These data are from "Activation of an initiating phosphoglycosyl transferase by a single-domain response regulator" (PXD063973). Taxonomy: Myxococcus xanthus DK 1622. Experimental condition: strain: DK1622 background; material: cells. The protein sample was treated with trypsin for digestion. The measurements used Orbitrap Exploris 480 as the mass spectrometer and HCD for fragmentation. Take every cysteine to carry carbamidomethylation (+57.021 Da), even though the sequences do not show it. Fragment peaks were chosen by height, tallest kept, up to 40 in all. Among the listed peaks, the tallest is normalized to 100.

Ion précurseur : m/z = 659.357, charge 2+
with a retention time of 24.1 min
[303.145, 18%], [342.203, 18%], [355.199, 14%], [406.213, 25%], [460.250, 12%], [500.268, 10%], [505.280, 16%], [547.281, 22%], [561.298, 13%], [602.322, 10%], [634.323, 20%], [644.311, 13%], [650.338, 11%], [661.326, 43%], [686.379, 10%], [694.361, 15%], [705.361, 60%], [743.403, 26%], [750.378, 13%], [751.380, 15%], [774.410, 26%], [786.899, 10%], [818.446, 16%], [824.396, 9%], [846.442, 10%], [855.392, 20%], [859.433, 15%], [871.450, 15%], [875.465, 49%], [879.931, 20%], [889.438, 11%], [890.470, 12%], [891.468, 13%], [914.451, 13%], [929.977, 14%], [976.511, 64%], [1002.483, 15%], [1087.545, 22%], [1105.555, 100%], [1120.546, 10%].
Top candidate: VIETGIAEVMQK (near certain)
Intensity explained: 47%
Bonds covered: 8 of 11
Source protein: Serine/threonine protein kinase (MXAN_4434, Q1D418)
Protein positions: 300-311
Species: Myxococcus xanthus
Residues whose order the peaks leave open: V1-I2, M10-K12
Fragment matches: y(3) +MQK (406.213); y(4) +V (505.280); y(5) +E (634.323); y(6) +A (705.361); y(7) +I (818.446); y(8) +G (875.465); y(9) +T (976.511); y(10) +E (1105.555); b(3) +VIE (342.203); b(5) +TG (500.268); y(10)-H2O (1087.545)